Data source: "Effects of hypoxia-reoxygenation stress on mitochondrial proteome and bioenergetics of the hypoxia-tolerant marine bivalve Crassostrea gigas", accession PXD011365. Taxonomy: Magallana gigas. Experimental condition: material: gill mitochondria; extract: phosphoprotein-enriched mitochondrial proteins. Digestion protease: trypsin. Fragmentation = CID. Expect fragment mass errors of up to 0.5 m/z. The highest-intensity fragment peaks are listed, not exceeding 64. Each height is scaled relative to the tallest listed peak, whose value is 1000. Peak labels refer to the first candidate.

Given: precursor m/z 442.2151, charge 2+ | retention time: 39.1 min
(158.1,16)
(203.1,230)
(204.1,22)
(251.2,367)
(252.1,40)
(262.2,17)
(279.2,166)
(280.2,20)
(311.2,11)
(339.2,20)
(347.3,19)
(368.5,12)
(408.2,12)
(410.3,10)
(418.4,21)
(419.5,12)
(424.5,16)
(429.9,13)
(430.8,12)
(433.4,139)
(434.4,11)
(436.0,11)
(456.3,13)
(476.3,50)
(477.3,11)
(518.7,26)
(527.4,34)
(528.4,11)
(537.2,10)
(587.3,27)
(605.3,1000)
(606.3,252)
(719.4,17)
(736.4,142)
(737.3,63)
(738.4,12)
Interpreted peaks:
- 251.2: a2
- 279.2: b2
- 433.4: prec-H2O++
- 476.3: y4
- 477.3: y4 M+1
- 587.3: y5-H2O
- 605.3: y5
- 606.3: y5 M+1
- 736.4: y6
- 737.3: b6
- 738.4: b6 M+1
Top candidate: FMEETVK (99%)
Explained intensity: 78% | Bonds covered: 4 of 6 | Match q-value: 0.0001 | Residues whose order the peaks leave open: E4-V6